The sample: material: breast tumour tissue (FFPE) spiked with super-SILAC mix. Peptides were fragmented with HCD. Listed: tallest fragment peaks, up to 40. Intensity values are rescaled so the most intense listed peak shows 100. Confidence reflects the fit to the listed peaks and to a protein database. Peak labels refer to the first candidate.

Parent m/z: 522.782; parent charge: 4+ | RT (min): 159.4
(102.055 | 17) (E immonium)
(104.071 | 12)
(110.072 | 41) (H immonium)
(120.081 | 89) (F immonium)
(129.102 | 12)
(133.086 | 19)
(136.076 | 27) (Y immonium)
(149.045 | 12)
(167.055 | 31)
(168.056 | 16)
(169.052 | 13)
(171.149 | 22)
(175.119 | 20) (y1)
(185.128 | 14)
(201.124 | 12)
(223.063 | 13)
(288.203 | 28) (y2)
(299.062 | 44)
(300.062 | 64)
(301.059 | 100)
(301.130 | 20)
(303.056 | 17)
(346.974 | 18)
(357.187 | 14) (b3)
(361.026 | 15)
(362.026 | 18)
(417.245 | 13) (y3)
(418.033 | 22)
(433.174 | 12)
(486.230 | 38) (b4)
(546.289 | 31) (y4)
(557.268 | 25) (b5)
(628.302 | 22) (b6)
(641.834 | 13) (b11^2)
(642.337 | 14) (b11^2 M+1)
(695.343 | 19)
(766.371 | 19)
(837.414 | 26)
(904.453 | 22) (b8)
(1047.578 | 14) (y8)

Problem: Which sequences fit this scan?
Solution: REAEAAIYHLQLFEELR
Assignment confidence: 0.99

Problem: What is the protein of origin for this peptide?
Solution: Pyruvate kinase PKM (PKM, P14618), residues 383 to 399.

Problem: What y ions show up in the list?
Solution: y1, y2, y3, y4 and y8.

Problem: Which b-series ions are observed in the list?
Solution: b3, b4, b5, b6, b8 and b11.